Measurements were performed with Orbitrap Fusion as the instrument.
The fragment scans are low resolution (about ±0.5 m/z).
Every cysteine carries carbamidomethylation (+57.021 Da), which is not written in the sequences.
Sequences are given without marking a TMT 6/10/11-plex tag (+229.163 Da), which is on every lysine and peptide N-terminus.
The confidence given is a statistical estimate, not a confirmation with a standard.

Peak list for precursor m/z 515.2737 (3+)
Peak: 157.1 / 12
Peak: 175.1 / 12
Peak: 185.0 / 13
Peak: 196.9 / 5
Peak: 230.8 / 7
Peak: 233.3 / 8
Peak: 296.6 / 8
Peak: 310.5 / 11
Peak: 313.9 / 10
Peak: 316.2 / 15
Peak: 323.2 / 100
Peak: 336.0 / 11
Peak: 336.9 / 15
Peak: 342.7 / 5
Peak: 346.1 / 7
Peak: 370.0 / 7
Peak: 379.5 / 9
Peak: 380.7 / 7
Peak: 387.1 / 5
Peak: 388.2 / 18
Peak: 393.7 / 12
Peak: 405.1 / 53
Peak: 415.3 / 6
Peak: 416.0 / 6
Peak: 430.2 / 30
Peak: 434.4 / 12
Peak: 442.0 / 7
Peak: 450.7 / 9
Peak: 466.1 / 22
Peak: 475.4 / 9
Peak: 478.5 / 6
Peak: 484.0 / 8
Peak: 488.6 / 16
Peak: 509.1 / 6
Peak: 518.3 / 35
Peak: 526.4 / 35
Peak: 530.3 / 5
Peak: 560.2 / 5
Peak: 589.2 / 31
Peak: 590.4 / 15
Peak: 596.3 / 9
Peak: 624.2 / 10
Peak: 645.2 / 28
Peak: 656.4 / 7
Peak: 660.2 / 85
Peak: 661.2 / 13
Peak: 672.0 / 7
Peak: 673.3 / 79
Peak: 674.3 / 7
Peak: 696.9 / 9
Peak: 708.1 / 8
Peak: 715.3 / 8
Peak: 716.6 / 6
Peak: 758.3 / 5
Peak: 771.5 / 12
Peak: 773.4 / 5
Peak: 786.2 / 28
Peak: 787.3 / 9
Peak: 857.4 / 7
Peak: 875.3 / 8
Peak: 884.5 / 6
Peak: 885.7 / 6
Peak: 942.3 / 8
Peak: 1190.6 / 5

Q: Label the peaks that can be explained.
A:
y_1 +R	175.1
y_3 +TE	405.1
y_4 +L	518.3
y_5 +A	589.2
y_6 +A	660.2
y_7 +I	773.4
b_3 +NLS[Phospho]	624.2
b_5 +FI	884.5
y_1-H2O	157.1
y_3-NH3	388.2
b_3-H3PO4	526.4
b_4-H3PO4	673.3
b_5-H3PO4++	393.7
b_6-H3PO4	857.4
a_1	316.2
a_3	596.3
y_5 iso1	590.4
y_6 iso1	661.2
b_4-H3PO4 iso1	674.3

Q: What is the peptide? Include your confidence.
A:
- NLS[Phospho]FIAALTER (secure)

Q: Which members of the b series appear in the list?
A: b3 and b5.

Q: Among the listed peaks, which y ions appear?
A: y1, y3, y4, y5, y6 and y7.

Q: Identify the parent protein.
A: Protein phosphatase 1 regulatory subunit 3E (PPP1R3E, Q9H7J1), residues 14 to 24.

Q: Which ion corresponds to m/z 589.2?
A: Peak m/z 589.2 -> y_5: the last 5 residues (ALTER), charge 1+.